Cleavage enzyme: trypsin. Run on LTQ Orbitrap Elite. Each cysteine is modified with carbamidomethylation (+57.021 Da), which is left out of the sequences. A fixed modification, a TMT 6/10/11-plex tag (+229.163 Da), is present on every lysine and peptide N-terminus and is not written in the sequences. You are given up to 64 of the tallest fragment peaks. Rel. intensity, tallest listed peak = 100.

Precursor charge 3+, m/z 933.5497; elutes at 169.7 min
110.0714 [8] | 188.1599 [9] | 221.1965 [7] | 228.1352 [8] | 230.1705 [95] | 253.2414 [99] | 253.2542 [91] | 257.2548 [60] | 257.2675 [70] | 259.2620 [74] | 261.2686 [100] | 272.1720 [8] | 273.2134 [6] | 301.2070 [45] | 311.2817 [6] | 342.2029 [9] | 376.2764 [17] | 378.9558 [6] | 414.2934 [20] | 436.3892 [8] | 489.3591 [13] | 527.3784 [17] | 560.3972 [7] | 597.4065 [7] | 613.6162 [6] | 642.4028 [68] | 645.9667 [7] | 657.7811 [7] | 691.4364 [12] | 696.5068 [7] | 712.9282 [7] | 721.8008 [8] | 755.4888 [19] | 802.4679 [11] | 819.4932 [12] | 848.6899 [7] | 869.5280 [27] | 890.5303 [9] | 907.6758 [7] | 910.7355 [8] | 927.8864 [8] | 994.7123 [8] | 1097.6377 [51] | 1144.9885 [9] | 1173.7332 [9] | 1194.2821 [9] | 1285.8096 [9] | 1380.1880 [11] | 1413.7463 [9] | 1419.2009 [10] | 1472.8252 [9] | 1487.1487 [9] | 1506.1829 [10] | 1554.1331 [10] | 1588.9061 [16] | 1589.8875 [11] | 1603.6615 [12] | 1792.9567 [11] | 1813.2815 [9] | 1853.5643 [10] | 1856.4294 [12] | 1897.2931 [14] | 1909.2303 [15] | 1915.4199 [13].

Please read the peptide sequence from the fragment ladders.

From precursor m/z 933.5497 and charge 3+, the neutral mass comes to 2797.627 Da.

The y series is read from the C-terminus and starts from water plus a proton (19.018):
y1 376.2764: +357.2586 = K(+229.16)
y2 489.3591: +113.0827 = L/I
y3 560.3972: +71.0381 = A
y4 691.4364: +131.0392 = M
y5 819.4932: +128.0568 = Q
y6 890.5303: +71.0371 = A
y? 1588.9061: +698.3758 = a gap, left open
Interval from the last y ion to the full peptide (MH+): 1209.73 = a gap, left open

b ions in order from the N-terminus, measured from a proton (1.007):
b1 301.2070: +300.1997 = A with the terminal +229.16
b2 414.2934: +113.0864 = L/I
b3 527.3784: +113.0850 = L/I
b4 642.4028: +115.0244 = D
b5 755.4888: +113.0860 = L/I
b6 869.5280: +114.0392 = N
b8 1097.6377: +228.1097 = possibly D + L/I, or E + V, or M + P

From b 1097.6377, y 1588.9061 and the neutral mass: 113.10 = L/I

From these steps alone: ALLDLN<228.1097>L<698.3758>AQMALK. L stands for leucine or isoleucine, which have the same mass.

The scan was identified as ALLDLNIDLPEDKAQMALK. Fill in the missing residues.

ID weighs 228.111, for the gap of 228.1097.
PEDK[+229.1629] weighs 698.380, for the gap of 698.3758.
Total: 2797.623 Da calculated, 2797.627 Da from the precursor.

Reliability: near certain, 99%
Peak identities: y1 +K (376.2764), y2 +L (489.3591), y3 +A (560.3972), y4 +M (691.4364), y5 +Q (819.4932), y6 +A (890.5303), y10 (1588.9061), b1 +A (301.2070), b2 +L (414.2934), b3 +L (527.3784), b4 +D (642.4028), b5 +L (755.4888), b6 +N (869.5280), b8 +ID (1097.6377), y5-17 (802.4679), a1 (273.2134), internal LLD (342.2029), intact tag (230.1705)